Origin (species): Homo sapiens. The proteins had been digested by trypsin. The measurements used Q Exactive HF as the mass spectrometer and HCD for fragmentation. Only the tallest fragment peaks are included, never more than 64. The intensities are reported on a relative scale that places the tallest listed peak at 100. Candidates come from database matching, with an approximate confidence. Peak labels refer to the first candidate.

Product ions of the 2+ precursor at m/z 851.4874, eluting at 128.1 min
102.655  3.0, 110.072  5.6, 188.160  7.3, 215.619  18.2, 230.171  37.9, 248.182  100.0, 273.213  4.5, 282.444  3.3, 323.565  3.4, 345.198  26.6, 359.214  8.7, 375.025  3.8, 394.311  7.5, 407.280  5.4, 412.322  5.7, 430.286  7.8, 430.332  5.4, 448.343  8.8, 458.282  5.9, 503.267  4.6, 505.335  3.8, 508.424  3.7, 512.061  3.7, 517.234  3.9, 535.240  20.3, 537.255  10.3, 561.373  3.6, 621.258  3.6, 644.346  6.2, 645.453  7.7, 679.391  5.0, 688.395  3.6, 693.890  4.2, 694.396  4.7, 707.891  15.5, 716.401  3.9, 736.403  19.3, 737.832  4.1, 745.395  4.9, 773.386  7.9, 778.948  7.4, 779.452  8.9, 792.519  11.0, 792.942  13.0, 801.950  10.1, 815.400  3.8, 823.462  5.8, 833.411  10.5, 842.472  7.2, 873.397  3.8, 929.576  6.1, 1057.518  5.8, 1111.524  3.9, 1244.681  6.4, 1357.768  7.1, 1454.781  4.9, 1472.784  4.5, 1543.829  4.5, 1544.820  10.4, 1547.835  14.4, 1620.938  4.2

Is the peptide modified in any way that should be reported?
Yes. To be listed: a TMT 6/10/11-plex tag on the N-terminus and a TMT 6/10/11-plex tag on K8.

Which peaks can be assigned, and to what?
230.171 tag ion, 345.198 b1, 736.403 b9^2, 707.891 b8^2, 792.942 b10^2, 792.519 y5, 773.386 b5, 430.286 a2, 645.453 y4, 842.472 p-H2O^2, 1357.768 y10, 1244.681 y9, 644.346 b4, 929.576 y6, 458.282 b2, 1057.518 b7, 110.072 H immonium, 679.391 y10^2, 1454.781 b9-NH3, 745.395 a5

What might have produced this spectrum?
[+229.1629]-DLGEEHFK[+229.1629]GLV
Estimated confidence: near certain

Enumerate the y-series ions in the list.
y4, y5, y6, y9 and y10.

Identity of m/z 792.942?
m/z 792.942 is assigned as b10^2, that is, the first 10 residues (DLGEEHFKGL), charge 2+.

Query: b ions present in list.
b1, b2, b4, b5, b7, b8, b9 and b10.

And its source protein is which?
Albumin (ALB, P02769, Bos taurus), residues 37 to 47.